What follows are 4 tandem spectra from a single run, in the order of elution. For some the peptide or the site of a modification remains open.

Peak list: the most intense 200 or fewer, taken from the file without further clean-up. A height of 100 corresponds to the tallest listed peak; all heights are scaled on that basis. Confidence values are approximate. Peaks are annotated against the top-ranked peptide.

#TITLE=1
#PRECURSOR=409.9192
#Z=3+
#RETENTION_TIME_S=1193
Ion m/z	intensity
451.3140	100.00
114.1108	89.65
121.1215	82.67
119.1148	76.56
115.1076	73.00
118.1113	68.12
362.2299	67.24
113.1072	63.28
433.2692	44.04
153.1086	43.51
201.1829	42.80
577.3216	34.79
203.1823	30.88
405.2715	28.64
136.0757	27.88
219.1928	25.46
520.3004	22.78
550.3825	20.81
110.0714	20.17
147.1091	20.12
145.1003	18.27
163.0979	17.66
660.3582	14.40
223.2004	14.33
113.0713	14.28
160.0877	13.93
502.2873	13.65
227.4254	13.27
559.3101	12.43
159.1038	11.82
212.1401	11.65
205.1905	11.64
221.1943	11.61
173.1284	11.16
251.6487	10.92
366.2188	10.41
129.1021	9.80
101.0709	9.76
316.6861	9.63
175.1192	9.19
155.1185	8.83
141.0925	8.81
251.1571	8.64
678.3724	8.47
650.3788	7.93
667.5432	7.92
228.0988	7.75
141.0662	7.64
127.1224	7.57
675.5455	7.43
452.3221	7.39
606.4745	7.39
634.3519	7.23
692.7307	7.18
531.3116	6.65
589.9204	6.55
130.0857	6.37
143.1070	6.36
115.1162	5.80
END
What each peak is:
451.3140  y1 +K(+304.21)
550.3825  y2 +V
362.2299  b1 +(+304.21)-G
433.2692  b2 +A
520.3004  b3 +S
577.3216  b4 +G
678.3724  b5 +T
502.2873  b3-H2O
559.3101  b4-H2O
660.3582  b5-H2O
405.2715  a2
113.1072  reporter
114.1108  reporter
115.1076  reporter
115.1162  reporter
118.1113  reporter
119.1148  reporter
121.1215  reporter
Assignment: (+304.21)-GASGTVK(+304.21) - 0.95
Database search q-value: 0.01

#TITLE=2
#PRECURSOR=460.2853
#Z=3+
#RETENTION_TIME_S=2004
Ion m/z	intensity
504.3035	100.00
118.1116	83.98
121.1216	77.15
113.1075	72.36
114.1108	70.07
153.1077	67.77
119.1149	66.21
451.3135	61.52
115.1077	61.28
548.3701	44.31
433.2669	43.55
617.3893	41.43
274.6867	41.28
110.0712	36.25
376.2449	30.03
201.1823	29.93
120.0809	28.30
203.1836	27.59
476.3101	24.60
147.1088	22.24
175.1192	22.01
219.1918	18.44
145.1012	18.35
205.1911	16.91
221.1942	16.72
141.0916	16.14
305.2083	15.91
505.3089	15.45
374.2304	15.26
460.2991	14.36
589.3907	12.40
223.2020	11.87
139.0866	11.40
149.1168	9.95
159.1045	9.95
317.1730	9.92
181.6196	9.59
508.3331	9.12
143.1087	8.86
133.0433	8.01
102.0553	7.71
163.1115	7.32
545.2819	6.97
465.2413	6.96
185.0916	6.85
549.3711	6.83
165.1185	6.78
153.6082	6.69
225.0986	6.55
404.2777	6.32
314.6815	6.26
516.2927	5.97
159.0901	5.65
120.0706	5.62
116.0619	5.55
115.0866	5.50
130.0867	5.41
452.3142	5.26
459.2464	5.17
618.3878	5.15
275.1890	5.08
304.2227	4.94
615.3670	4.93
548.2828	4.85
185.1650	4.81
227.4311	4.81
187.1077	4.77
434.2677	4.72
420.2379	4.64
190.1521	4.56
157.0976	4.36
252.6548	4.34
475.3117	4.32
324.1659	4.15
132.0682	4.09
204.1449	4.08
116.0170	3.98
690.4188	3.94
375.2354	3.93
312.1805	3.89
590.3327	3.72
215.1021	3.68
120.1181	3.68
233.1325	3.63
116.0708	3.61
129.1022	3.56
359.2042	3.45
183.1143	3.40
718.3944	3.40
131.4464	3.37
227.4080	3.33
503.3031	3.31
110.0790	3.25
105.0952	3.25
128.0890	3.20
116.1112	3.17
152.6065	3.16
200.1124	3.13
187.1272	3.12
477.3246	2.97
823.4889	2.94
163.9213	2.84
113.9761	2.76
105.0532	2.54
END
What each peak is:
451.3135  y1 +K(+304.21)
548.3701  y2 +P
274.6867  y2 2+
376.2449  b1 +(+304.21)-A
433.2669  b2 +G
504.3035  b3 +A
617.3893  b4 +L
476.3101  a3
589.3907  a4
305.2083  intact tag
113.1075  reporter
114.1108  reporter
115.1077  reporter
116.1112  reporter
118.1116  reporter
119.1149  reporter
120.1181  reporter
121.1216  reporter
275.1890  y2 2+ M+1
434.2677  b2 M+1
452.3142  y1 M+1
505.3089  b3 M+1
549.3711  y2 M+1
618.3878  b4 M+1
Assignment: (+304.21)-AGALVDPK(+304.21) - 0.75 / something else - 0.25

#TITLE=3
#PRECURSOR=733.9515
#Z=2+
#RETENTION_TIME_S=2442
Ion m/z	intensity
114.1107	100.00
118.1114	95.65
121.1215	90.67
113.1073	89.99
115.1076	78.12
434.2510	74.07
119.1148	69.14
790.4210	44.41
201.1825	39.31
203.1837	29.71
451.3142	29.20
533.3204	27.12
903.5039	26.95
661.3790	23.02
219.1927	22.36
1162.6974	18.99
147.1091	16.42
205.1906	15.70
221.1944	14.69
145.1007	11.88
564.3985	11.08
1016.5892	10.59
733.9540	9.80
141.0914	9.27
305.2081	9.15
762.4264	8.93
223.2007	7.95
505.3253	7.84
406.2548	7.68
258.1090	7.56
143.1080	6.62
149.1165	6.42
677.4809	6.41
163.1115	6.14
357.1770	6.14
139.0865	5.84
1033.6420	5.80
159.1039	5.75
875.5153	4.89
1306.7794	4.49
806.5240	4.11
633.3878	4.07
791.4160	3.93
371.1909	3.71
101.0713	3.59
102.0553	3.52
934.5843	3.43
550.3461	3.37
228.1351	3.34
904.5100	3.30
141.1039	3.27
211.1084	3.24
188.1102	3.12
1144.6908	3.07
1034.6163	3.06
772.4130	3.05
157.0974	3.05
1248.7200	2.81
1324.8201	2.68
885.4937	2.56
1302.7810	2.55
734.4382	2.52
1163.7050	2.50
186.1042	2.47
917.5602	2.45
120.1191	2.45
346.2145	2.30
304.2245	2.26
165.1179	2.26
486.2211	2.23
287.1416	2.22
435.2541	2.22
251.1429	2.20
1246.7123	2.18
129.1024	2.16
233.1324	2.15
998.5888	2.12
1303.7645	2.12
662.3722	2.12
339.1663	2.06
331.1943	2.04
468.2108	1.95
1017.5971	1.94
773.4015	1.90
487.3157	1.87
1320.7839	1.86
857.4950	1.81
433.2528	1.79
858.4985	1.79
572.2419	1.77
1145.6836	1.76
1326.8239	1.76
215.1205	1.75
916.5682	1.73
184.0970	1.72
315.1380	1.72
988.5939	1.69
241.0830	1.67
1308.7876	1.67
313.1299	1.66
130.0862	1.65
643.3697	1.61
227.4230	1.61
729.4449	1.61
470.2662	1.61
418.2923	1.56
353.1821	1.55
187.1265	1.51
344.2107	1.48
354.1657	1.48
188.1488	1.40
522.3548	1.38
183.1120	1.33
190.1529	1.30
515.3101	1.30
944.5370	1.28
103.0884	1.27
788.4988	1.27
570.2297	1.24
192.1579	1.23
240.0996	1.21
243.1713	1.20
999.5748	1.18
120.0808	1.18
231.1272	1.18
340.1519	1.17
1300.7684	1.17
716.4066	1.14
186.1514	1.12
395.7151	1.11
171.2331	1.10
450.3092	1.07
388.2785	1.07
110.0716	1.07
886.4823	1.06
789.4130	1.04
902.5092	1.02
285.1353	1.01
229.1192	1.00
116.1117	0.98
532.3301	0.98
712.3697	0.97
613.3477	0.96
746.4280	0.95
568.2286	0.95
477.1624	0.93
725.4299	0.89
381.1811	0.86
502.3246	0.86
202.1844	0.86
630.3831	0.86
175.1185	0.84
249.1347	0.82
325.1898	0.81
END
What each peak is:
451.3142  y1 +K(+304.21)
564.3985  y2 +L
677.4809  y3 +L
806.5240  y4 +E
934.5843  y5 +Q
1033.6420  y6 +V
434.2510  b1 +(+304.21)-E
533.3204  b2 +V
661.3790  b3 +Q
790.4210  b4 +E
903.5039  b5 +L
1016.5892  b6 +L
916.5682  y5-H2O
917.5602  y5-NH3
515.3101  b2-H2O
643.3697  b3-H2O
772.4130  b4-H2O
773.4015  b4-NH3
885.4937  b5-H2O
886.4823  b5-NH3
406.2548  a1
505.3253  a2
633.3878  a3
762.4264  a4
988.5939  a6
725.4299  parent-NH3 2+
733.9540  parent 2+
228.1351  internal VQ
258.1090  internal QE
339.1663  internal VQE-H2O
353.1821  internal QEL-H2O
357.1770  internal VQE
371.1909  internal QEL
101.0713  imm(Q)
102.0553  imm(E)
305.2081  intact tag
113.1073  reporter
114.1107  reporter
115.1076  reporter
116.1117  reporter
118.1114  reporter
119.1148  reporter
120.1191  reporter
121.1215  reporter
435.2541  b1 M+1
904.5100  b5 M+1
1017.5971  b6 M+1
Assignment: (+304.21)-EVQELLK(+304.21) - 0.90
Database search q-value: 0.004

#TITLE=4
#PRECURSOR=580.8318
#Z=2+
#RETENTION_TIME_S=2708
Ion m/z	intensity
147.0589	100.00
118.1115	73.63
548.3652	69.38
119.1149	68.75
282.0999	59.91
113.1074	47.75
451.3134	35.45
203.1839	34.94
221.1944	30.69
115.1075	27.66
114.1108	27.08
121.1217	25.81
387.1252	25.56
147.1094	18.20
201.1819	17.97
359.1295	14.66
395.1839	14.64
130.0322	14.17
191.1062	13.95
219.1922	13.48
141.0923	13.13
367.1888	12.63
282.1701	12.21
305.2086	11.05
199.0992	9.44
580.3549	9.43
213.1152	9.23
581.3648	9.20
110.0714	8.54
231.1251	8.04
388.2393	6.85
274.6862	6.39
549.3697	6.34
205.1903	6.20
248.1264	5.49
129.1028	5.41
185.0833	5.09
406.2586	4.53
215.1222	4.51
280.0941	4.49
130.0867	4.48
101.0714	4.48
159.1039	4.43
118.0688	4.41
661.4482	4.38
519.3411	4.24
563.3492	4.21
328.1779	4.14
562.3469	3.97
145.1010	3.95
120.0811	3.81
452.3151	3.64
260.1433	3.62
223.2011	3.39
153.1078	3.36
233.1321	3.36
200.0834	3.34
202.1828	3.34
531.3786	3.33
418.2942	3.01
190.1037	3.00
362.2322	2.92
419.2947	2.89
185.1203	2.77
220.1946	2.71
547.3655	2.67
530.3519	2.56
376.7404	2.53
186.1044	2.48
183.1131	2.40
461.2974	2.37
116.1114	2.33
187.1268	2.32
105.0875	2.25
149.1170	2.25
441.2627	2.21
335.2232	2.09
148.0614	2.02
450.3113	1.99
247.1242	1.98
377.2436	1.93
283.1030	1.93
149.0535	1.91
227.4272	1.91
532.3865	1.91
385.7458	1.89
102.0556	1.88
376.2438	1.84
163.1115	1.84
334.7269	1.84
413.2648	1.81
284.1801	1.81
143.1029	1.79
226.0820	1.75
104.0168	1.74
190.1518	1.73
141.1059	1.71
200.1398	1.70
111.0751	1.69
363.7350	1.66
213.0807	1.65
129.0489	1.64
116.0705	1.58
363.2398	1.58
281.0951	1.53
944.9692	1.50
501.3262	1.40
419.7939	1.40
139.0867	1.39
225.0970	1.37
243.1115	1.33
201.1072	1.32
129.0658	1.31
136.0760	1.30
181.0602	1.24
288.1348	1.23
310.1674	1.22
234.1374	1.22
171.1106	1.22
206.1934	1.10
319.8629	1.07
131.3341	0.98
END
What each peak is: nothing assigned
Assignment: no peptide assigned

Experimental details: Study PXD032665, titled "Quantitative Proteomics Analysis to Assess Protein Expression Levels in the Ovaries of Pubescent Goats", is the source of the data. This sample is of Capra hircus origin. Proteolysis was carried out with trypsin. Measurements were performed with Q Exactive HF as the instrument.